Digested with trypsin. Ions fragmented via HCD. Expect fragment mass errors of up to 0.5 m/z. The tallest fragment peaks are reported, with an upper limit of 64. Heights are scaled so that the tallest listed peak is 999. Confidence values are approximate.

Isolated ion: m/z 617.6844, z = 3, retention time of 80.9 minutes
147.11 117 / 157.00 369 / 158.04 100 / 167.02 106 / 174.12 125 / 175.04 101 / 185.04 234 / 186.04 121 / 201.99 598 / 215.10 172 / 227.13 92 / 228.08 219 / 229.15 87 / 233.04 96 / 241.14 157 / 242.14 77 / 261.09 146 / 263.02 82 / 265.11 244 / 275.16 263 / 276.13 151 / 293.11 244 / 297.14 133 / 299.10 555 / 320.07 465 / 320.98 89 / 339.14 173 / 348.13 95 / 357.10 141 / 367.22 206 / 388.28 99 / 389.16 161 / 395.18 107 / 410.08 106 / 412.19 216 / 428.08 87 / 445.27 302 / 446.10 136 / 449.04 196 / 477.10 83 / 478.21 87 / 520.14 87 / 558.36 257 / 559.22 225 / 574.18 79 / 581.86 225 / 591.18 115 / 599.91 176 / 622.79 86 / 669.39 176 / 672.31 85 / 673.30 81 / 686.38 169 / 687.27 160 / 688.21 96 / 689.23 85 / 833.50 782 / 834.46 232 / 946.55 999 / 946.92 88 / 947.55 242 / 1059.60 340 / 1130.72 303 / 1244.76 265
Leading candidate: SNYELNAILFQLGIKK (very strong)
Modifications: none
Calculated mass: 1850.0302 Da
Mass error: +0.6 ppm
Matched intensity: 43%
Bonds covered: 12 of 15
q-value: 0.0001
Neutral mass: 1850.031 Da
Order not shown by the fragments: S1-N2, Y3-L5
Peak labels: y1 147.11; b2-NH3 185.04; b2 201.99; y2 275.16; b3-NH3 348.13; y3 388.28; y4 445.27; b4-NH3 477.10; y5 558.36; b10-H2O++ 574.18; y11++ 622.79; y6-NH3 669.39; y6 686.38; y7 833.50; y7 13C 834.46; y8 946.55; y9 1059.60; y10 1130.72; y11 1244.76